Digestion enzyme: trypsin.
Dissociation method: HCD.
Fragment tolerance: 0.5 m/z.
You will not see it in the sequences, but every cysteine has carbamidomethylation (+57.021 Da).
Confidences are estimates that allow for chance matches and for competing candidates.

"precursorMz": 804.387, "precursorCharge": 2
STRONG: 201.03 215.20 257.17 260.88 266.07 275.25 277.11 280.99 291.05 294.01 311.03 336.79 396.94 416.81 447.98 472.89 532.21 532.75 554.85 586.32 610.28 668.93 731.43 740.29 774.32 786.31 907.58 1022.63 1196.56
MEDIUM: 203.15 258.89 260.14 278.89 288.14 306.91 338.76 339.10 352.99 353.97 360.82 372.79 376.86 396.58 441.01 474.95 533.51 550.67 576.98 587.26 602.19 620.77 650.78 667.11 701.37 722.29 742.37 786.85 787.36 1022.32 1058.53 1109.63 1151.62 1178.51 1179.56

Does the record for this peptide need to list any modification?
No reportable modification.

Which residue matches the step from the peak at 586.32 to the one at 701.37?
Gap of 115.05 observed, consistent with residue mass 115.03 for aspartate (D).

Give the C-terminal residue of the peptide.
K = lysine.

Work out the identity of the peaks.
y2: 275.25
y5: 586.32
y6: 701.37
y10: 1058.53
b2: 294.01
b8: 907.58
b9: 1022.63
b10: 1109.63
b11: 1196.56
y2-H2O: 257.17
b2-NH3: 277.11
b11-H2O: 1178.51
a2: 266.07

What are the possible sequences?
RHQQGQGDDSSHKK, 0.99

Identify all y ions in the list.
y2, y5, y6 and y10.

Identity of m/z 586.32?
m/z 586.32 is y5: the last 5 residues (SSHKK), charge 1+.